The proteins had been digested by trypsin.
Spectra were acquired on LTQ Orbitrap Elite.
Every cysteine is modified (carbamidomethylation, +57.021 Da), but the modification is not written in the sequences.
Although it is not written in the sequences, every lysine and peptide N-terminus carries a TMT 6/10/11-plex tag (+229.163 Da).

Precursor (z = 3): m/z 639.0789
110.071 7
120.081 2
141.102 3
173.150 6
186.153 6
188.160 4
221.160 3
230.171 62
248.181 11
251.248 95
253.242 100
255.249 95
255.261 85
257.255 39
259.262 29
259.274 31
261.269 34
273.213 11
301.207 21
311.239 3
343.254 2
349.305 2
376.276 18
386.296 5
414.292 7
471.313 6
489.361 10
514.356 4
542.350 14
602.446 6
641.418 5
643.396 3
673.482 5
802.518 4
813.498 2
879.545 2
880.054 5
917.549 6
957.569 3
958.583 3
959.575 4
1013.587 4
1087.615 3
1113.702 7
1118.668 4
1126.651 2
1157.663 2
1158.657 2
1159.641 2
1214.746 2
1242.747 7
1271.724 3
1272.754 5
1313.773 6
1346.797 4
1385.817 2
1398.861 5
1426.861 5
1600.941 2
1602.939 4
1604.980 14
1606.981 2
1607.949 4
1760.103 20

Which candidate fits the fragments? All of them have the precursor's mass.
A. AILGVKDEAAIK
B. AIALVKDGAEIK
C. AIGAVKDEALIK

It's C: AIGAVKDEALIK.

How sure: very high, 99%
Annotated peaks: [(230.171, "tag ion"), (273.213, "a1"), (301.207, "b1"), (376.276, "y1"), (386.296, "a2"), (414.292, "b2"), (471.313, "b3"), (489.361, "y2"), (514.356, "a4"), (542.350, "b4"), (602.446, "y3"), (641.418, "b5"), (673.482, "y4"), (802.518, "y5"), (917.549, "y6"), (1113.702, "b7"), (1214.746, "a8"), (1242.747, "b8"), (1313.773, "b9"), (1426.861, "b10")]